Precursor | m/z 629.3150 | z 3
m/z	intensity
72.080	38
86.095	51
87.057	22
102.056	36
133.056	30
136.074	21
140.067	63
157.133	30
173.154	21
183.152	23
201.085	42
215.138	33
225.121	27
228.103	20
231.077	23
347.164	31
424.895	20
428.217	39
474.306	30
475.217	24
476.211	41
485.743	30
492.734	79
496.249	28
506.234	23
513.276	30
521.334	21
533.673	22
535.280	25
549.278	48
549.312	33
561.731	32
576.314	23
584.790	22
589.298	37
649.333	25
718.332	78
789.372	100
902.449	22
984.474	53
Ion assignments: [(347.164, "y(3)"), (476.211, "y(4)"), (589.298, "y(5)"), (718.332, "y(6)"), (789.372, "y(7)"), (902.449, "y(8)"), (513.276, "b(4)"), (428.217, "b(7)^2"), (984.474, "b(8)"), (492.734, "b(8)^2"), (549.278, "b(9)^2"), (584.790, "b(10)^2"), (649.333, "b(11)^2"), (496.249, "b(4)-NH3"), (201.085, "int AE"), (72.080, "immonium V"), (86.095, "immonium L/I")]
Suggested sequence: VREQVENELAELEGDR
Probability: 99%
Modified residues: none; Molecular formula: C77H128N24O31; Theoretical neutral mass: 1884.9177 Da; Protein's organism: Haloferax mediterranei; Observed mass: 1884.923 Da; Stretches of unproven order: V1-Q4, V5-N7, G14-R16

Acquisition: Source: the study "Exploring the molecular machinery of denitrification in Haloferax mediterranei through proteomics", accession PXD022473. Sample origin: Haloferax mediterranei ATCC 33500. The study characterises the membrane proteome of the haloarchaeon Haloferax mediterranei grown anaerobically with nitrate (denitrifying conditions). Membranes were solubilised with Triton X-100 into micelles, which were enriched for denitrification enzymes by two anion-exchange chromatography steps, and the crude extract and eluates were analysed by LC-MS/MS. The sample was digested using trypsin. Tandem mass spectra were obtained by CID.